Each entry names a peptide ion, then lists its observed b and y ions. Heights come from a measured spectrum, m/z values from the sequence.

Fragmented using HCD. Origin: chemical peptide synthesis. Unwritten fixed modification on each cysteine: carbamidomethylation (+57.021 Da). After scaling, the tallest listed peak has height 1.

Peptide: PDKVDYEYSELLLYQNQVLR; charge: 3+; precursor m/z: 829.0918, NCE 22
175.12, 0.200 <y1>; 288.20, 0.191 <y2>; 341.18, 0.068 <b3>; 379.22, 0.046 <y6 2+>
387.27, 0.136 <y3>; 440.25, 0.036 <b4>; 460.75, 0.241 <y7 2+>; 515.33, 0.127 <y4>
517.29, 0.154 <y8 2+>; 555.28, 0.060 <b5>; 573.84, 0.084 <y9 2+>; 613.76, 0.174 <b10 2+>
629.37, 0.414 <y5>; 630.38, 0.152 <y10 2+>; 670.31, 0.467 <b11 2+>; 718.34, 0.118 <b6>
726.85, 0.482 <b12 2+>; 757.43, 0.594 <y6>; 783.39, 0.403 <b13 2+>; 819.95, 0.053 <y13 2+>
847.38, 0.108 <b7>; 864.92, 0.089 <b14 2+>; 920.49, 1.000 <y7>; 928.95, 0.112 <b15 2+>
985.97, 0.039 <b16 2+>; 1010.45, 0.060 <b8>; 1033.58, 0.497 <y8>; 1050.00, 0.042 <b17 2+>
1099.54, 0.046 <b18 2+>; 1146.66, 0.153 <y9>; 1156.08, 0.059 <b19 2+>; 1226.52, 0.066 <b10>
1259.75, 0.044 <y10>; 1339.61, 0.096 <b11>; 1452.69, 0.116 <b12>; 1565.77, 0.066 <b13>
1728.84, 0.020 <b14>

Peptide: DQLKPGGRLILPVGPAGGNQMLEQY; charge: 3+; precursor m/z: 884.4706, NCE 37
104.05, 0.077 <imm. M>; 182.08, 0.305 <y1>; 244.09, 1.000 <b2>; 310.14, 0.154 <y2>
357.18, 0.180 <b3>; 426.74, 0.021 <b8 2+>; 439.18, 0.019 <y3>; 483.28, 0.024 <b9 2+>
539.82, 0.059 <b10 2+>; 596.36, 0.188 <b11 2+>; 644.89, 0.069 <b12 2+>; 694.42, 0.175 <b13 2+>
722.94, 0.315 <b14 2+>; 806.98, 0.132 <b16 2+>; 864.00, 0.098 <b18 2+>; 921.02, 0.088 <b19 2+>
985.05, 0.105 <b20 2+>; 1078.64, 0.065 <b10>; 1191.72, 0.152 <b11>; 1387.84, 0.031 <b13>
1444.86, 0.023 <b14>

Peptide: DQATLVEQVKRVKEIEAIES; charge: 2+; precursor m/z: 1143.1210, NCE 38
106.05, 0.013 <y1>; 235.09, 0.027 <y2>; 244.09, 1.000 <b2>; 315.13, 0.502 <b3>
416.18, 0.370 <b4>; 529.26, 0.092 <b5>; 628.33, 0.063 <b6>; 684.39, 0.020 <b12 2+>
748.43, 0.046 <b13 2+>; 757.37, 0.025 <b7>; 812.95, 0.064 <b14 2+>; 934.02, 0.050 <b16 2+>
969.54, 0.069 <b17 2+>; 1026.08, 0.020 <b18 2+>; 1173.65, 0.040 <y10>; 1268.70, 0.028 <b11>
1301.74, 0.041 <y11>; 1400.81, 0.022 <y12>

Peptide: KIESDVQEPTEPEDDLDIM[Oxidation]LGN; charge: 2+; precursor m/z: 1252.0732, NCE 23
303.17, 0.033 <y3>; 450.20, 0.270 <y4>; 563.29, 0.079 <y5>; 573.29, 0.045 <b5>
672.36, 0.135 <b6>; 678.31, 0.041 <y6>; 800.41, 0.253 <b7>; 929.46, 1.000 <b8>
970.93, 0.036 <b17 2+>; 1026.51, 0.037 <b9>; 1027.48, 0.093 <b18 2+>; 1100.99, 0.342 <b19 2+>
1127.56, 0.068 <b10>; 1157.54, 0.229 <b20 2+>; 1186.05, 0.149 <b21 2+>; 1247.55, 0.484 <y11>
1256.60, 0.570 <b11>; 1574.69, 0.095 <y14>

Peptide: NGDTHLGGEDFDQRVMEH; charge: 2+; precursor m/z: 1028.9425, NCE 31
156.08, 0.678 <y1>; 172.07, 0.066 <b2>; 285.12, 0.135 <y2>; 416.16, 0.143 <y3>
515.23, 0.123 <y4>; 525.21, 0.860 <b5>; 638.29, 0.638 <b6>; 671.33, 0.114 <y5>
695.31, 0.151 <b7>; 752.33, 0.102 <b8>; 766.84, 0.098 <y13 2+>; 771.83, 0.103 <b14 2+>
799.39, 1.000 <y6>; 835.37, 0.180 <y14 2+>; 885.90, 0.280 <y15 2+>; 886.89, 0.160 <b16 2+>
914.41, 0.136 <y7>; 943.41, 0.100 <y16 2+>; 951.41, 0.301 <b17 2+>; 996.40, 0.190 <b10>
1061.48, 0.278 <y8>; 1176.51, 0.177 <y9>; 1258.50, 0.225 <b12>; 1362.57, 0.159 <y11>
1419.60, 0.877 <y12>; 1532.68, 0.338 <y13>

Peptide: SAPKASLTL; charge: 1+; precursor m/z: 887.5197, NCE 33
159.08, 0.024 <b2>; 233.15, 0.040 <y2>; 256.13, 0.068 <b3>; 384.22, 0.337 <b4>
455.26, 0.604 <b5>; 504.30, 0.015 <y5>; 542.29, 0.361 <b6>; 632.40, 0.074 <y6>
655.38, 0.264 <b7>; 729.45, 1.000 <y7>; 756.43, 0.141 <b8>; 800.49, 0.029 <y8>

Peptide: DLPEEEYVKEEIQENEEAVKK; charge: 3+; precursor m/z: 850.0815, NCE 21
147.11, 0.081 <y1>; 229.12, 0.347 <b2>; 275.21, 0.080 <y2>; 326.17, 0.046 <b3>
537.77, 0.047 <y9 2+>; 584.26, 0.041 <b5>; 594.32, 0.057 <y10 2+>; 681.31, 0.044 <b11 2+>
713.30, 0.064 <b6>; 787.41, 0.052 <y13 2+>; 817.44, 0.090 <y7>; 836.94, 0.087 <y14 2+>
918.47, 0.137 <y15 2+>; 946.48, 0.114 <y8>; 982.99, 0.148 <y16 2+>; 1047.52, 0.212 <y17 2+>
1074.54, 0.106 <y9>; 1112.04, 0.130 <y18 2+>; 1160.56, 1.000 <y19 2+>

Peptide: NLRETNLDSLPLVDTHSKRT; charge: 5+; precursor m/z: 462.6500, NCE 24
120.07, 0.050 <y1>; 228.13, 0.038 <b2>; 314.68, 0.020 <y5 2+>; 315.17, 0.015 <y8 3+>
364.69, 0.023 <b6 2+>; 365.20, 0.092 <y6 2+>; 384.24, 0.012 <b3>; 385.22, 0.572 <y10 3+>
421.23, 0.044 <b7 2+>; 422.72, 0.090 <y7 2+>; 472.25, 0.351 <y8 2+>; 478.74, 0.139 <b8 2+>
491.29, 0.027 <y4>; 522.26, 0.230 <b9 2+>; 528.79, 0.239 <y9 2+>; 577.32, 1.000 <y10 2+>
614.33, 0.033 <b5>; 628.35, 0.029 <y5>; 633.86, 0.028 <y11 2+>; 677.38, 0.020 <y12 2+>
728.37, 0.074 <b6>; 734.89, 0.024 <y13 2+>; 841.45, 0.017 <b7>; 844.43, 0.040 <y7>
943.50, 0.029 <y8>; 956.48, 0.020 <b8>; 1043.51, 0.070 <b9>

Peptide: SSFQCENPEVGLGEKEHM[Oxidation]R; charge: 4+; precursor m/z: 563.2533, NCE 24
175.07, 0.131 <b2>; 175.12, 0.010 <y1>; 230.11, 0.011 <y3 2+>; 322.14, 0.043 <b3>
339.17, 0.078 <y8 3+>; 358.18, 0.008 <y9 3+>; 358.68, 0.023 <y5 2+>; 391.20, 0.059 <y10 3+>
423.20, 0.008 <y6 2+>; 450.20, 0.119 <b4>; 451.71, 0.136 <y7 2+>; 459.21, 0.020 <y3>
466.57, 1.000 <y12 3+>; 504.58, 0.042 <y13 3+>; 508.25, 0.082 <y8 2+>; 536.76, 0.693 <y9 2+>
547.59, 0.009 <y14 3+>; 586.30, 0.814 <y10 2+>; 588.26, 0.024 <y4>; 600.94, 0.189 <y15 3+>
610.23, 0.069 <b5>; 643.62, 0.053 <b17 3+>; 643.62, 0.053 <y16 3+>; 650.82, 0.176 <y11 2+>
692.65, 0.086 <y17 3+>; 699.35, 0.898 <y12 2+>; 739.27, 0.085 <b6>; 756.37, 0.107 <y13 2+>
820.89, 0.026 <y14 2+>; 853.31, 0.171 <b7>; 900.90, 0.054 <y15 2+>; 902.41, 0.024 <y7>
1079.41, 0.041 <b9>

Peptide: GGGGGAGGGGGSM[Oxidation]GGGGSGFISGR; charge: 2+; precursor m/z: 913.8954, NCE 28
175.12, 0.108 <y1>; 229.09, 0.046 <b4>; 232.14, 0.332 <y2>; 286.11, 0.073 <b5>
319.17, 1.000 <y3>; 357.15, 0.142 <b6>; 414.17, 0.072 <b7>; 432.26, 0.345 <y4>
471.19, 0.059 <b8>; 528.22, 0.047 <b9>; 579.32, 0.098 <y5>; 585.24, 0.043 <b10>
593.27, 0.018 <y13 2+>; 636.35, 0.264 <y6>; 642.26, 0.035 <b11>; 650.29, 0.040 <y15 2+>
678.80, 0.047 <y16 2+>; 707.31, 0.082 <y17 2+>; 723.38, 0.136 <y7>; 729.29, 0.057 <b12>
735.82, 0.298 <y18 2+>; 771.34, 0.156 <y19 2+>; 780.40, 0.180 <y8>; 799.85, 0.123 <y20 2+>
828.36, 0.143 <y21 2+>; 837.42, 0.235 <y9>; 856.87, 0.175 <y22 2+>; 876.33, 0.089 <b13>
885.38, 0.031 <y23 2+>; 894.44, 0.254 <y10>; 933.35, 0.032 <b14>; 951.46, 0.609 <y11>
990.37, 0.042 <b15>; 1047.39, 0.041 <b16>; 1098.50, 0.177 <y12>; 1104.41, 0.031 <b17>
1185.53, 0.146 <y13>; 1191.44, 0.030 <b18>; 1242.55, 0.148 <y14>; 1299.57, 0.178 <y15>
1356.60, 0.179 <y16>; 1395.53, 0.075 <b20>; 1413.62, 0.240 <y17>; 1470.64, 0.210 <y18>
1508.62, 0.079 <b21>; 1595.65, 0.025 <b22>

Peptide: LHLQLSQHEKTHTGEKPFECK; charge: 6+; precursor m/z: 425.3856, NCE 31
147.11, 0.106 <y1>; 246.65, 0.014 <b4 2+>; 251.15, 0.376 <b2>; 307.14, 0.214 <y2>
340.66, 0.754 <y5 2+>; 364.23, 0.180 <b3>; 411.53, 0.020 <y10 3+>; 436.19, 0.095 <y3>
487.91, 0.022 <y12 3+>; 492.29, 0.081 <b4>; 497.74, 0.037 <y8 2+>; 530.92, 0.020 <y13 3+>
548.26, 0.089 <y9 2+>; 576.61, 0.126 <y14 3+>; 583.25, 0.160 <y4>; 648.31, 0.031 <y16 3+>
667.31, 0.021 <y11 2+>; 680.31, 1.000 <y5>; 994.47, 0.015 <y8>

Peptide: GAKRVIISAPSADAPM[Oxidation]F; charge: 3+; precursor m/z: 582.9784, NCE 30
129.07, 0.009 <b2>; 166.09, 0.408 <y1>; 313.12, 0.226 <y2>; 313.21, 0.038 <b6 2+>
369.75, 0.058 <b7 2+>; 410.17, 0.968 <y3>; 413.26, 0.044 <b4>; 413.27, 0.044 <b8 2+>
448.79, 0.183 <b9 2+>; 481.21, 0.049 <y4>; 497.31, 0.085 <b10 2+>; 512.33, 0.021 <b5>
540.83, 0.136 <b11 2+>; 576.35, 0.125 <b12 2+>; 625.41, 0.063 <b6>; 633.86, 1.000 <b13 2+>
669.38, 0.985 <b14 2+>; 717.91, 0.042 <b15 2+>; 738.50, 0.131 <b7>; 791.42, 0.074 <b16 2+>
825.53, 0.055 <b8>; 851.36, 0.053 <y8>; 896.57, 0.442 <b9>; 1080.65, 0.010 <b11>
1151.69, 0.009 <b12>; 1266.72, 0.023 <b13>; 1337.75, 0.044 <b14>

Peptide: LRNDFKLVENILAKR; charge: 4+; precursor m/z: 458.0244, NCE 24
175.12, 0.028 <y1>; 187.63, 0.011 <y3 2+>; 244.17, 0.066 <y4 2+>; 250.13, 0.004 <b4 2+>
300.71, 0.018 <y5 2+>; 303.21, 0.021 <y2>; 352.56, 0.022 <y9 3+>; 357.73, 0.024 <y6 2+>
372.55, 0.006 <b9 3+>; 374.25, 0.248 <y3>; 387.72, 0.026 <b6 2+>; 395.26, 0.055 <y10 3+>
410.56, 0.012 <b10 3+>; 422.26, 0.046 <y7 2+>; 444.28, 1.000 <y11 3+>; 471.79, 0.141 <y8 2+>
487.34, 0.235 <y4>; 493.79, 0.025 <b8 2+>; 499.26, 0.503 <b4>; 528.33, 0.290 <y9 2+>
558.31, 0.067 <b9 2+>; 592.38, 0.026 <y10 2+>; 600.42, 0.011 <y5>; 615.34, 0.196 <b10 2+>
646.33, 0.085 <b5>; 671.88, 0.103 <b11 2+>; 714.46, 0.011 <y6>; 728.42, 0.007 <b12 2+>
774.43, 0.021 <b6>; 843.50, 0.011 <y7>